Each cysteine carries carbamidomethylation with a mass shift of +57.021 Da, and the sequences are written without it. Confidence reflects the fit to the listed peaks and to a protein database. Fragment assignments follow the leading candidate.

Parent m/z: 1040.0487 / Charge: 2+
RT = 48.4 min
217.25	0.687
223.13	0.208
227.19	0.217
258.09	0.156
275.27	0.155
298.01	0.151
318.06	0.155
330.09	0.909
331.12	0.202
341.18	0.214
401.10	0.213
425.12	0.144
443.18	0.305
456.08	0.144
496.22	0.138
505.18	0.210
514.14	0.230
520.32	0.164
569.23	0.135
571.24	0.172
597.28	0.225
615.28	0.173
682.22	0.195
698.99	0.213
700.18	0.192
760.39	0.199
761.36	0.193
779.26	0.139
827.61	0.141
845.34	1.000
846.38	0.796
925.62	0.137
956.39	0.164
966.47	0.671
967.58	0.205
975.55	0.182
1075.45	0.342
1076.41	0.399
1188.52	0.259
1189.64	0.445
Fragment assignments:
- 275.27: y2 +KK
- 505.18: y4 +TE
- 845.34: y8
- 1075.45: y10 +TE
- 1188.52: y11 +L
- 330.09: b3 +SEL
- 443.18: b4 +L
- 514.14: b5 +A
- 615.28: b6 +T
- 258.09: y2-17
- 956.39: y9-18
- 425.12: b4-18
- 496.22: b5-18
- 597.28: b6-18
- 760.39: b7-18
Candidate: SELLATYLLTEPGADTEKK
Confidence in the match: confident, 99%
Alternatives: none
Modifications: none; Precursor mass error: +2.2 ppm; Share of listed intensity explained: 41%; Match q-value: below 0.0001; Protein match: 2,3-diketo-5-methylthiopentyl-1-phosphate enolase (mtnW, O31666); Measured neutral mass: 2078.083 Da

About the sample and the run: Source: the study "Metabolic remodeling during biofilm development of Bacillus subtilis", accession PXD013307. The biological material was derived from Bacillus subtilis subsp. subtilis NCIB 3610 = ATCC 6051 = DSM 10. The sample: strain: NCIB 3610; material: pellicle biofilm cells; time: 28 h. Cleavage enzyme: trypsin. Fragmentation | HCD. The fragment scans are low resolution (about ±0.5 m/z).